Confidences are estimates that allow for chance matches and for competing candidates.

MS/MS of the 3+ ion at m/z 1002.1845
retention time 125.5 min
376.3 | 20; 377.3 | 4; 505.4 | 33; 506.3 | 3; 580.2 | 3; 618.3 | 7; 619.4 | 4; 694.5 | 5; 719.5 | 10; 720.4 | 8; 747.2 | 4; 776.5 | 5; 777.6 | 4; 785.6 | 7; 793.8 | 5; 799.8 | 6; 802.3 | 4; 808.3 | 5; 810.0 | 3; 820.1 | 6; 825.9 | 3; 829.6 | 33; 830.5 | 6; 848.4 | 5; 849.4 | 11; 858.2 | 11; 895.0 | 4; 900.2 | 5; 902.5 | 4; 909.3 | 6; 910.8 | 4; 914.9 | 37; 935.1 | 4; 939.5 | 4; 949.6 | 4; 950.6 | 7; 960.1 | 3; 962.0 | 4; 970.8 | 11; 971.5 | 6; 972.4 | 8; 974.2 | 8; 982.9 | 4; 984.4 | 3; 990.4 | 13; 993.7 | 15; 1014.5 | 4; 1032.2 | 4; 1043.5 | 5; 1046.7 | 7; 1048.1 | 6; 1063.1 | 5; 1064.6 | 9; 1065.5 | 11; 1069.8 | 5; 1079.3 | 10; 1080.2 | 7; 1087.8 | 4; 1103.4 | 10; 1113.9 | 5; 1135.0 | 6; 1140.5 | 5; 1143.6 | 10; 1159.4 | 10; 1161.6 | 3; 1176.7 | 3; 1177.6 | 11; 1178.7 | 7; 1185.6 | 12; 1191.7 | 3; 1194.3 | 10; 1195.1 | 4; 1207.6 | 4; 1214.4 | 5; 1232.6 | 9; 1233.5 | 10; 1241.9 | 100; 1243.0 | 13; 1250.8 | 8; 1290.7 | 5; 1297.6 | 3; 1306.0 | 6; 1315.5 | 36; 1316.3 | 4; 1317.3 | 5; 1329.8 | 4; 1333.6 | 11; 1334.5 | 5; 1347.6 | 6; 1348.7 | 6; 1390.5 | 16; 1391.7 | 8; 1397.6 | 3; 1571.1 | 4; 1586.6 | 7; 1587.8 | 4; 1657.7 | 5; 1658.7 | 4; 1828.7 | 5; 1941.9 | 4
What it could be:
* [TMT6plex]-ASWSDPTEETGPVAGILDTETLEK[TMT6plex] 99%
Precursor mass error: -0.4 ppm | Share of listed intensity explained: 55% | Backbone bonds with an ion: 15 of 23 | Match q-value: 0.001 | Species: Homo sapiens | Neutral mass: 3003.532 Da | Order taken from the database: A1-D5, P6-E8, P12-A14
Identified fragments: 376.3 is y_1 | 505.4 is y_2 | 618.3 is y_3 | 719.5 is y_4 | 848.4 is y_5 | 949.6 is y_6 | 1064.6 is y_7 | 1177.6 is y_8 | 1290.7 is y_9 | 776.5 is b_5 | 1103.4 is b_8 | 1232.6 is b_9 | 1333.6 is b_10 | 1390.5 is b_11 | 829.6 is b_14++ | 858.2 is b_15++ | 914.9 is b_16++ | 970.8 is b_17++ | 1079.3 is b_19++ | 1143.6 is b_20++ | 1194.3 is b_21++ | 1329.8 is y_10-H2O | 962.0 is b_17-H2O++ | 1241.9 is b_22-H2O++ | 1185.6 is b_21-H2O++ or b_21-NH3++ | 1315.5 is b_23++ or b_10-H2O | 377.3 is y_1 M+1 | 506.3 is y_2 M+1 | 1178.7 is y_8 M+1 | 1334.5 is b_10 M+1 | 1391.7 is b_11 M+1

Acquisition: Taxon: Homo sapiens. Experimental condition: fraction: 18. Digest: trypsin. These are CID spectra acquired on Orbitrap Fusion Lumos. Fragment tolerance: 0.5 m/z.